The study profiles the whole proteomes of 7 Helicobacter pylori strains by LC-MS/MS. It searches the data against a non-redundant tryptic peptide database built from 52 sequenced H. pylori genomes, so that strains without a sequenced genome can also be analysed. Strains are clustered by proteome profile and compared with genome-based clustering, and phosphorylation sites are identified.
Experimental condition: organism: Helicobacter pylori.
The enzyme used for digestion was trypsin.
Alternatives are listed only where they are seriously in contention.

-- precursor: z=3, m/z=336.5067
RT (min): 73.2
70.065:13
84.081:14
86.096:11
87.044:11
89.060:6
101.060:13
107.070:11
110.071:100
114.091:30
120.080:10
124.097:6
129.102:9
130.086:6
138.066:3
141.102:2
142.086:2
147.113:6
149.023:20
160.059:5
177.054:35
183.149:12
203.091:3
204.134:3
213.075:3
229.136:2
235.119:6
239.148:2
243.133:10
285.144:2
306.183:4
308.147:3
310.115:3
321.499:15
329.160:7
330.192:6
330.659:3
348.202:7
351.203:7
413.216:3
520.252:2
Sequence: unknown
Precursor neutral mass: 1006.498 Da